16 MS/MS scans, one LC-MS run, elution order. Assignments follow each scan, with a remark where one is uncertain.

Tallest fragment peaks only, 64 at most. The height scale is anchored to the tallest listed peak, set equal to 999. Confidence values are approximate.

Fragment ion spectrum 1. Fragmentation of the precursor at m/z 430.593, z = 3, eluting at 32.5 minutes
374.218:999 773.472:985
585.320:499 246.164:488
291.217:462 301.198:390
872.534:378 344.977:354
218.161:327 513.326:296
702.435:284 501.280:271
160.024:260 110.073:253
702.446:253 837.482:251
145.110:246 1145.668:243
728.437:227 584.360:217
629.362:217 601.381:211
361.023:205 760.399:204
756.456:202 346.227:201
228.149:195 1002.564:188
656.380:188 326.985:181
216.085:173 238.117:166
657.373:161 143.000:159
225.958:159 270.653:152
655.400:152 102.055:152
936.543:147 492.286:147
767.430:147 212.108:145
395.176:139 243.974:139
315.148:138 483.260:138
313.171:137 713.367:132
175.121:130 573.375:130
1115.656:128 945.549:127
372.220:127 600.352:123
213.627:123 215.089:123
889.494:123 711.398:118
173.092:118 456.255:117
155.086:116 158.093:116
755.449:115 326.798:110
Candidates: unassigned

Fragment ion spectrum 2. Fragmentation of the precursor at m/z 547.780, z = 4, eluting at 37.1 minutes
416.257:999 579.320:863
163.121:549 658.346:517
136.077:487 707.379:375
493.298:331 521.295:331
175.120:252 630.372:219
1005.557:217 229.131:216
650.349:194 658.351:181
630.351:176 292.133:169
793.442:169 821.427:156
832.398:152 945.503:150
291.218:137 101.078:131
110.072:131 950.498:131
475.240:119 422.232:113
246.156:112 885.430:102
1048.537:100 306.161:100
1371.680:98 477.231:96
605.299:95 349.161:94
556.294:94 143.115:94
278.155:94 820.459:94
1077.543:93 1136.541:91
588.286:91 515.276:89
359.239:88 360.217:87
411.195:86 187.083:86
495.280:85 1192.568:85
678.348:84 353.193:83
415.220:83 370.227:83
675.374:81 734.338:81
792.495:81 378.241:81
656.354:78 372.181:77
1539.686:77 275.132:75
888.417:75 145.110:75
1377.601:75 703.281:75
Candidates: not identified

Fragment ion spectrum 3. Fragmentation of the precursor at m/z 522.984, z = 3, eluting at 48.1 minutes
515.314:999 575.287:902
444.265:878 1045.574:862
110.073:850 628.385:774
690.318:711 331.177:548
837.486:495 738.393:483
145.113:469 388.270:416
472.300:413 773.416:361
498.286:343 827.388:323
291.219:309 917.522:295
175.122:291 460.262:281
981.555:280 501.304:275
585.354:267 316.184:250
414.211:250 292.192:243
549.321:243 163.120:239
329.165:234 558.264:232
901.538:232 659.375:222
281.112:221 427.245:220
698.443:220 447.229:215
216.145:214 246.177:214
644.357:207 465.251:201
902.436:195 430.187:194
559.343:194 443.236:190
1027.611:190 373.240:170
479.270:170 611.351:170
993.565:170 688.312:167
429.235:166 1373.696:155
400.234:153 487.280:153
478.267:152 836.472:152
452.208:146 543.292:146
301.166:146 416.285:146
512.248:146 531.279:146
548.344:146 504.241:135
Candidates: unknown

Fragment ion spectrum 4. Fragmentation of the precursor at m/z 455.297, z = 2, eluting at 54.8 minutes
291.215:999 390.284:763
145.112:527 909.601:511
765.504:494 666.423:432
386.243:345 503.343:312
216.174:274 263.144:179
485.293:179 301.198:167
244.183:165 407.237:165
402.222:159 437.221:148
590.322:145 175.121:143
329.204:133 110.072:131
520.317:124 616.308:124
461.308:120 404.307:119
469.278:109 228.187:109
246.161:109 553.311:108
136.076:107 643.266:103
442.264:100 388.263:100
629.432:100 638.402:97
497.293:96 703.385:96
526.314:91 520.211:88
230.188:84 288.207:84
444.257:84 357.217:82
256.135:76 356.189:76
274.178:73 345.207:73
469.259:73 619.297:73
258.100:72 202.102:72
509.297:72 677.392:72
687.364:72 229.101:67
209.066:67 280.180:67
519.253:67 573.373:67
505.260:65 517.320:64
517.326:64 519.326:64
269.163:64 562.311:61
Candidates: unknown

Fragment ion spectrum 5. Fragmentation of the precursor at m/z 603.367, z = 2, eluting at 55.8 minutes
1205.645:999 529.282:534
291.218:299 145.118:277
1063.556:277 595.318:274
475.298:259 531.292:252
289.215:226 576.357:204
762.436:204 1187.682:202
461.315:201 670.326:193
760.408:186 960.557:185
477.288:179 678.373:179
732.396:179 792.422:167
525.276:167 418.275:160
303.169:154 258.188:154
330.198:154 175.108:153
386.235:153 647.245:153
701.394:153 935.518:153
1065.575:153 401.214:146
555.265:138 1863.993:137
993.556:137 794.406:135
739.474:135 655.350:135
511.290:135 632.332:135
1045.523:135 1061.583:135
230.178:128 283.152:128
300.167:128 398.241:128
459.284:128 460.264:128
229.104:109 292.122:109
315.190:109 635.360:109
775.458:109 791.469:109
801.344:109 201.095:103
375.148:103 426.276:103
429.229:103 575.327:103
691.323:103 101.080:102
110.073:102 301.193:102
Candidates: no confident match

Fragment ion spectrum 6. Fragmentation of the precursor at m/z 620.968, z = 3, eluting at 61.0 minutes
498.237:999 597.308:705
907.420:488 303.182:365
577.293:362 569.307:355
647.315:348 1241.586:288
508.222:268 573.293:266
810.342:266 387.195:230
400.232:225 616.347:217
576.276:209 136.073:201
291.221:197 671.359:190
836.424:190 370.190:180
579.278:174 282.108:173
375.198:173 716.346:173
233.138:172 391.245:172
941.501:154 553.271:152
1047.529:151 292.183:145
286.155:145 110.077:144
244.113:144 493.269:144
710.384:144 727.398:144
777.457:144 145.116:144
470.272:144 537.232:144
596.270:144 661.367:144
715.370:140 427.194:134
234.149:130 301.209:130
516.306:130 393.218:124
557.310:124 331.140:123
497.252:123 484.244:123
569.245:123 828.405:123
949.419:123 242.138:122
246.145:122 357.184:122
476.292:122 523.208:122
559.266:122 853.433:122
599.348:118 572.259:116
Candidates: unidentified

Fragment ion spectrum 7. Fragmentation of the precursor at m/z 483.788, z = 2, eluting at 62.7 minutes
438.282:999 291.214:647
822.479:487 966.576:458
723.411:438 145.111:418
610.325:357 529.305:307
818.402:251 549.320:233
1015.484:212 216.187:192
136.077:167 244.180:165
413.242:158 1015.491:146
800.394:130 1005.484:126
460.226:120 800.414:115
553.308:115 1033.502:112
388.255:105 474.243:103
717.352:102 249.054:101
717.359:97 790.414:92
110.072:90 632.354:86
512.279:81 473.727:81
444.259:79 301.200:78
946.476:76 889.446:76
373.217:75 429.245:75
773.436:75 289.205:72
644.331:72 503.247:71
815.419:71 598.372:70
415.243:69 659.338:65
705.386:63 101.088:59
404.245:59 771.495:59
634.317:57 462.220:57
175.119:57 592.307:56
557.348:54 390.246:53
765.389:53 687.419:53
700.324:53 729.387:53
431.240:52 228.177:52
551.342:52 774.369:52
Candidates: not identified

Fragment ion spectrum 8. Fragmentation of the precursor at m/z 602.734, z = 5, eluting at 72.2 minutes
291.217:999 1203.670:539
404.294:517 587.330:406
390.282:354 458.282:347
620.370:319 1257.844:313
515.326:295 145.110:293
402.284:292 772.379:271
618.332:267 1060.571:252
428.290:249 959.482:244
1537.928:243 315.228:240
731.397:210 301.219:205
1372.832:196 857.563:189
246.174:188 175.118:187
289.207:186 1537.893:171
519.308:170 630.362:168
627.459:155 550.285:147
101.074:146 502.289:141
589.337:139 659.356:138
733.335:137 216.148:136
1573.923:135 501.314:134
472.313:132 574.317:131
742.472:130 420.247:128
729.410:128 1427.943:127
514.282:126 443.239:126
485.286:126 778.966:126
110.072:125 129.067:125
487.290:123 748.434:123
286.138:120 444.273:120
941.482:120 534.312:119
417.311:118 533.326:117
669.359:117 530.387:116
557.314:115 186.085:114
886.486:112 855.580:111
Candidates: none found

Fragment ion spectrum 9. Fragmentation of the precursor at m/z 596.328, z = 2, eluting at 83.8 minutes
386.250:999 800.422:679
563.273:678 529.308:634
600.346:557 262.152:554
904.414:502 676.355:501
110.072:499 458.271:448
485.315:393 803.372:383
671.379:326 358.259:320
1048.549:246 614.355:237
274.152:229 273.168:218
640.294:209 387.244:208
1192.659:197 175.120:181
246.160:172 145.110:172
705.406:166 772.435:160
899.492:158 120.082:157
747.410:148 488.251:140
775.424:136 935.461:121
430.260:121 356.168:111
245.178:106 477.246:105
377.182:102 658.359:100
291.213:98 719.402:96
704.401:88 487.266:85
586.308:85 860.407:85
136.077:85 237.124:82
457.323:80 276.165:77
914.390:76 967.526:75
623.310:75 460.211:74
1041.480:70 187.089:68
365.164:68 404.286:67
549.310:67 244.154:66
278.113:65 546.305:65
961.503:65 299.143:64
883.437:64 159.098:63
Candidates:
1) [+144.1021]-IDGGLFQAAR, 60%
What each peak is:
386.250:999(?) 800.422:679(?)
563.273:678(?) 529.308:634(?)
600.346:557(b5+) 262.152:554(?)
904.414:502(?) 676.355:501(?)
110.072:499(?) 458.271:448(?)
485.315:393(?) 803.372:383(?)
671.379:326(?) 358.259:320(?)
1048.549:246(?) 614.355:237(?)
274.152:229(?) 273.168:218(?)
640.294:209(?) 387.244:208(?)
1192.659:197(?) 175.120:181(y1+)
246.160:172(y2+) 145.110:172(whole tag)
705.406:166(y6+) 772.435:160(?)
899.492:158(?) 120.082:157(imm F)
747.410:148(b6+) 488.251:140(?)
775.424:136(?) 935.461:121(?)
430.260:121(?) 356.168:111(?)
245.178:106(?) 477.246:105(?)
377.182:102(?) 658.359:100(?)
291.213:98(?) 719.402:96(?)
704.401:88(?) 487.266:85(b4+)
586.308:85(?) 860.407:85(?)
136.077:85(?) 237.124:82(?)
457.323:80(?) 276.165:77(?)
914.390:76(?) 967.526:75(?)
623.310:75(?) 460.211:74(?)
1041.480:70(?) 187.089:68(?)
365.164:68(?) 404.286:67(?)
549.310:67(?) 244.154:66(?)
278.113:65(?) 546.305:65(?)
961.503:65(?) 299.143:64(?)
883.437:64(?) 159.098:63(?)

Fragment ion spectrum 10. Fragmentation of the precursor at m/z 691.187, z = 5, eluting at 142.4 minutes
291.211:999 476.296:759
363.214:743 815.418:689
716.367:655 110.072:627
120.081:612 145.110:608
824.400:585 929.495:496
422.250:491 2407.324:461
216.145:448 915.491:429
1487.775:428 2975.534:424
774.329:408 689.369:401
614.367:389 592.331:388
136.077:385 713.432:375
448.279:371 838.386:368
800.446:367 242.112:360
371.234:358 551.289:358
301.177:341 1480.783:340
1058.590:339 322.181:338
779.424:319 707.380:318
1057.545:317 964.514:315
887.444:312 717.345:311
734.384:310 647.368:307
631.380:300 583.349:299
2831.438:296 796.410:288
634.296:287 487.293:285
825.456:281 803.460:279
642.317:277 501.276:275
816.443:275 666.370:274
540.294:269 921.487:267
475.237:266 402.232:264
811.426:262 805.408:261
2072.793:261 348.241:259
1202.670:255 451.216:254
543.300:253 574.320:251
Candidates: unknown

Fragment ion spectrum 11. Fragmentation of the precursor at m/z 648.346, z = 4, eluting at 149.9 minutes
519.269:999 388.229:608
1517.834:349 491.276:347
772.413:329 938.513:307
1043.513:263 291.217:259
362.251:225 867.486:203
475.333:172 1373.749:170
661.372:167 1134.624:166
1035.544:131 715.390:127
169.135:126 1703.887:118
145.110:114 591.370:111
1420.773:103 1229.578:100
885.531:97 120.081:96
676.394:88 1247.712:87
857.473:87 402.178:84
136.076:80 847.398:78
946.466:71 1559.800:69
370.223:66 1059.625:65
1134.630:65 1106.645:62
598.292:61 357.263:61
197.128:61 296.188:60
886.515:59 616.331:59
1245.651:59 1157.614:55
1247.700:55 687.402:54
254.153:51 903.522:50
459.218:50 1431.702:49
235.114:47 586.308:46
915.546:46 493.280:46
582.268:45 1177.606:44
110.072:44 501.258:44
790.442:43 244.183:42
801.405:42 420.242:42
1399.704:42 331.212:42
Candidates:
1) [+144.1021]-LRFDPLVFTQVNQAANQVMVR, 40%
2) [+144.1021]-NMESVAEERIGVLIDEIQEK[+144.1021], 10%
More than one peptide fits the precursor and some of the fragments.
What each peak is for the leading candidate:
519.269:999(?) 388.229:608(?)
1517.834:349(?) 491.276:347(?)
772.413:329(?) 938.513:307(?)
1043.513:263(?) 291.217:259(?)
362.251:225(?) 867.486:203(?)
475.333:172(?) 1373.749:170(?)
661.372:167(?) 1134.624:166(?)
1035.544:131(b17-NH3++) 715.390:127(?)
169.135:126(?) 1703.887:118(?)
145.110:114(whole tag) 591.370:111(?)
1420.773:103(?) 1229.578:100(?)
885.531:97(?) 120.081:96(imm F)
676.394:88(b4+) 1247.712:87(?)
857.473:87(?) 402.178:84(?)
136.076:80(?) 847.398:78(?)
946.466:71(?) 1559.800:69(?)
370.223:66(?) 1059.625:65(?)
1134.630:65(?) 1106.645:62(?)
598.292:61(?) 357.263:61(?)
197.128:61(?) 296.188:60(?)
886.515:59(b6+) 616.331:59(?)
1245.651:59(?) 1157.614:55(?)
1247.700:55(?) 687.402:54(?)
254.153:51(?) 903.522:50(?)
459.218:50(?) 1431.702:49(?)
235.114:47(?) 586.308:46(?)
915.546:46(?) 493.280:46(?)
582.268:45(?) 1177.606:44(?)
110.072:44(?) 501.258:44(?)
790.442:43(?) 244.183:42(?)
801.405:42(?) 420.242:42(?)
1399.704:42(?) 331.212:42(?)

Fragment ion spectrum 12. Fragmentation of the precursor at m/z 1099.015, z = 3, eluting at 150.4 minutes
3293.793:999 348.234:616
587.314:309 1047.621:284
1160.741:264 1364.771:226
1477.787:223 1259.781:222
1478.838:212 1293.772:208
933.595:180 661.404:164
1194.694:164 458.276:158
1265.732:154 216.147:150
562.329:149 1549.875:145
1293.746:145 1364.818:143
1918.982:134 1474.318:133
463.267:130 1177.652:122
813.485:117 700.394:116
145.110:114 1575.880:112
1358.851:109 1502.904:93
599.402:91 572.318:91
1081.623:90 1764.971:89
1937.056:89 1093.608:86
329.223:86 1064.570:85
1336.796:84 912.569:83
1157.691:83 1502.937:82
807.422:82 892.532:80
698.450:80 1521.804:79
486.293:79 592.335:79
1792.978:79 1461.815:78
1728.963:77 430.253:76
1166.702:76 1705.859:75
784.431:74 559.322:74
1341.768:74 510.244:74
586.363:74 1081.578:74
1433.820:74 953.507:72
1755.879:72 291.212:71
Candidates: unassigned

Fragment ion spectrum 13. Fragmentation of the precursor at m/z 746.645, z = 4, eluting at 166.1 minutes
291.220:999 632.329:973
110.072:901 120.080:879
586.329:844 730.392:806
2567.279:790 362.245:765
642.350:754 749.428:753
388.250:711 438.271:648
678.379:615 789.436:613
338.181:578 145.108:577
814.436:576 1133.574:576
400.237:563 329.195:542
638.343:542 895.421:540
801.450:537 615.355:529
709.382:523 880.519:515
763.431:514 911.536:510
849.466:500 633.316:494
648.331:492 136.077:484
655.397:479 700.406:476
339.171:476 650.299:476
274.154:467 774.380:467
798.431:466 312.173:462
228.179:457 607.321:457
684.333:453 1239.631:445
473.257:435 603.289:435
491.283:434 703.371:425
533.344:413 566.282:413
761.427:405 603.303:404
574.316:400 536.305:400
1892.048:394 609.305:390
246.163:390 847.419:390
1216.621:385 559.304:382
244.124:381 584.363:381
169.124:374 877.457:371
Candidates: unidentified

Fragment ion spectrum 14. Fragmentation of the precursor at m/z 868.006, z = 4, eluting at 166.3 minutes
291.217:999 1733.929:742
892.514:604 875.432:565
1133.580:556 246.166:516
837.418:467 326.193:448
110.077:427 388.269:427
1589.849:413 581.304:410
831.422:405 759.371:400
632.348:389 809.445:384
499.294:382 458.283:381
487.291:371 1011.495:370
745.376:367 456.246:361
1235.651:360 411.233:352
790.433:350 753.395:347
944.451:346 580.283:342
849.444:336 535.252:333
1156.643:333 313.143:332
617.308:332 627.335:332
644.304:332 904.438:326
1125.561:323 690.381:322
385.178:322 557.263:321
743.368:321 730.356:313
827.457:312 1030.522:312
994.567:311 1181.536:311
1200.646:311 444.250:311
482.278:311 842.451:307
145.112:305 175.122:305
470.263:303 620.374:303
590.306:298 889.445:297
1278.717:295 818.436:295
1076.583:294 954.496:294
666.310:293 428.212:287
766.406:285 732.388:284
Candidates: unidentified

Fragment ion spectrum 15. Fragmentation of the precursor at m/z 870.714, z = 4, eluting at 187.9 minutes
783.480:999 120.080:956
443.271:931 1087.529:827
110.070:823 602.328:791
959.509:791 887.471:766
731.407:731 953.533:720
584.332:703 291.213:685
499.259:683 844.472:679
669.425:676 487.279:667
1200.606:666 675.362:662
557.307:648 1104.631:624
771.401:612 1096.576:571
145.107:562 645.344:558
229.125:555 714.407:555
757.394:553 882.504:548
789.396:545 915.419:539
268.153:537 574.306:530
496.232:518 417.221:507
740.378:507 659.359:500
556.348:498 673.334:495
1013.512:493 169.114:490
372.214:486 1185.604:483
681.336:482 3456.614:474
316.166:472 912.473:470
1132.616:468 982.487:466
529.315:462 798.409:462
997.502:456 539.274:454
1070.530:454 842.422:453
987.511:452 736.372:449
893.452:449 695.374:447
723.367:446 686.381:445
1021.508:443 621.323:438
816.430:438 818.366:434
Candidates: unidentified

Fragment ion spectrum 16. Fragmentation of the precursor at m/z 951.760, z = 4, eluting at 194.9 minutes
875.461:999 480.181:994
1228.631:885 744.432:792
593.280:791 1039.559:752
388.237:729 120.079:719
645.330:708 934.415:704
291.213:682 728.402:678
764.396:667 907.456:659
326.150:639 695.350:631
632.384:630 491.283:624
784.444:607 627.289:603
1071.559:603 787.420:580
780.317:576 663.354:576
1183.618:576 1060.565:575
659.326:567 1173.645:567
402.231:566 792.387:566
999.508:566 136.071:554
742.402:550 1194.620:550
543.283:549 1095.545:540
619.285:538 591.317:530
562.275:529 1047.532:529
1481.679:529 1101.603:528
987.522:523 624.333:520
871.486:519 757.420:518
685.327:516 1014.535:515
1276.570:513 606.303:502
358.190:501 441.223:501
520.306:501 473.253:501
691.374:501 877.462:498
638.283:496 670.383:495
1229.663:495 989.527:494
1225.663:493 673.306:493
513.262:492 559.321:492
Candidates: no confident match

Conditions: Organism of origin: Acidithiobacillus ferrooxidans ATCC 53993. Enzyme used for proteolysis: trypsin. MS instrument: TripleTOF 5600.